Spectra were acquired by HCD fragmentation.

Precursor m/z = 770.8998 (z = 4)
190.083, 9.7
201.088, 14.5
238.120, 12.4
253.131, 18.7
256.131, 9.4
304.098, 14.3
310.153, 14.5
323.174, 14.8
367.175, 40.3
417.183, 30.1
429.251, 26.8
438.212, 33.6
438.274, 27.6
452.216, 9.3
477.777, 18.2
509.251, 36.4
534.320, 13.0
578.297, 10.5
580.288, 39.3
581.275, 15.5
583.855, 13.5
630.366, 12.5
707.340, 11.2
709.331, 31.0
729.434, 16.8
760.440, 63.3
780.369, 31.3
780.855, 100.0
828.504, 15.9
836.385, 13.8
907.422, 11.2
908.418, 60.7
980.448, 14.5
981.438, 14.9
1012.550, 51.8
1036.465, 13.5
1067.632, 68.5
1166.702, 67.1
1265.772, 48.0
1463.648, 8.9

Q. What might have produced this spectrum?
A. PGLGLPPGAPPLVVPSAPPQEEAEAEAAAGGPH, 99%

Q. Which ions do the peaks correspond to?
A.
201.088 → EA internal
238.120 → PSA-H2O internal
253.131 → y2
256.131 → PSA internal
310.153 → y3
323.174 → PPQ internal
367.175 → y4
438.212 → y5
438.274 → b5
452.216 → PPQE internal
509.251 → y6
578.297 → PSAPPQ internal
580.288 → y7
709.331 → y8
760.440 → b9
780.369 → y9
780.855 → y16 2+
908.418 → y19 2+
980.448 → y11
1067.632 → b12
1166.702 → b13
1265.772 → b14
1463.648 → y15

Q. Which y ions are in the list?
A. y2, y3, y4, y5, y6, y7, y8, y9, y11, y15, y16 and y19.

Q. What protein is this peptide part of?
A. Arrestin domain-containing protein 1 (ARRDC1, Q8N5I2), residues 295 to 327.

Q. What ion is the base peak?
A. At m/z 780.855: y16 2+, corresponding to the last 16 residues (PPQEEAEAEAAAGGPH), charge 2+.

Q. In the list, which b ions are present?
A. b5, b9, b12, b13 and b14.